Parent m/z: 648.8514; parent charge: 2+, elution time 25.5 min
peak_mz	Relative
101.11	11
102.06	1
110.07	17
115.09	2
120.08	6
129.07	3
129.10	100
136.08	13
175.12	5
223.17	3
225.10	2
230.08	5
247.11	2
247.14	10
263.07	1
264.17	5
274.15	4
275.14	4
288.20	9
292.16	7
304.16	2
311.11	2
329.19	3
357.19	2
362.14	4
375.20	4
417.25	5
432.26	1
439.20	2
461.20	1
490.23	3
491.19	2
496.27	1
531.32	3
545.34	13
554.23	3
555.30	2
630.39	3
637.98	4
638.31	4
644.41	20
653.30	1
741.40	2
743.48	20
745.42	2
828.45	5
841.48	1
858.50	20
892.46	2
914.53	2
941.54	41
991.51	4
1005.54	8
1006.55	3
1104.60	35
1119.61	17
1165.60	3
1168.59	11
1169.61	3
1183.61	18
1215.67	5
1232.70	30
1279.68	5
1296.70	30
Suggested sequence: KYM(ox)DVVKERI (confident)
Chemical formula: C57H97N15O17S | Calculated monoisotopic mass: 1295.6908 Da | Share of listed intensity explained: 48% | Bond coverage: 8 of 9 | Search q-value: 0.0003 | Neutral mass: 1295.688 Da
Assigned peaks: 101.11 a1+, 102.06 imm. E, 136.08 imm. Y, 264.17 a2+, 274.15 b2-H2O+, 275.14 b2-NH3+, 288.20 y2+, 292.16 b2+, 362.14 int. M(ox)DV, 375.20 b3-CH4SO+, 417.25 y3+, 439.20 b3+, 461.20 int. M(ox)DVV, 490.23 b4-CH4SO+, 545.34 y4+, 554.23 b4+, 644.41 y5+, 653.30 b5+, 743.48 y6+, 841.48 y7-NH3+, 858.50 y7+, 941.54 y8-CH4SO+, 1005.54 y8+, 1104.60 y9-CH4SO+, 1165.60 b9+, 1296.70 parent+

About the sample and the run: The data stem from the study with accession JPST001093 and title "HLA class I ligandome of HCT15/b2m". Organism of origin: Homo sapiens. HLA class I complexes immunoprecipitated from cells with W6/32 antibody; bound peptides eluted and analysed by LC-MS/MS on a Q Exactive. Digestion protocol: none (no protease). The measurements were made on Q Exactive.